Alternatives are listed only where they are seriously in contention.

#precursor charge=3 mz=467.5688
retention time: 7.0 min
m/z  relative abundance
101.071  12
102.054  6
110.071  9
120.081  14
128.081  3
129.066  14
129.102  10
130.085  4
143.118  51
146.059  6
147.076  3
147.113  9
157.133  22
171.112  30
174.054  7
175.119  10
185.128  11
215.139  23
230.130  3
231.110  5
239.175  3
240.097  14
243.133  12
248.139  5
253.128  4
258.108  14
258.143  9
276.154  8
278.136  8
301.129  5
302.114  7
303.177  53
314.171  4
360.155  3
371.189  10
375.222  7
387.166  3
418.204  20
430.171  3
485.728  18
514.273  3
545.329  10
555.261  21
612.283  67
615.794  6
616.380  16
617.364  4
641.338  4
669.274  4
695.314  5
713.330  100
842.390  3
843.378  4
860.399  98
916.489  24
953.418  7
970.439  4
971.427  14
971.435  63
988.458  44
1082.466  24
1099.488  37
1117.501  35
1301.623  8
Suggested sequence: VALEQFTGHDGAR
Conf.: 99%
Calculated monoisotopic mass: 1399.6844 Da
Precursor neutral mass: 1399.685 Da
Order not shown by the fragments: G11-A12
Fragment assignments:
101.071 immonium Q
102.054 immonium E
110.071 immonium H
120.081 immonium F
129.066 int GA
143.118 a2
157.133 int AL-CO
171.112 b2
175.119 y1
185.128 int AL
215.139 int LE-CO
240.097 int EQ-H2O
243.133 int LE
258.108 int EQ
278.136 y5(2+)
303.177 y3
314.171 int ALE
371.189 int LEQ
418.204 y4
485.728 y9-H2O(2+)
555.261 y5
612.283 y6
615.794 y11(2+)
695.314 y7-H2O
713.330 y7
842.390 y8-H2O
843.378 y8-NH3
860.399 y8
970.439 y9-H2O
971.435 y9-NH3
988.458 y9
1099.488 y10-H2O
1117.501 y10
1301.623 y12

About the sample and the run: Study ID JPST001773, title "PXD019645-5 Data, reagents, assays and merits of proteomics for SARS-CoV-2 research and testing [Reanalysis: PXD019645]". The enzyme used for digestion was trypsin. Mass spectrometer used: Orbitrap Fusion Lumos.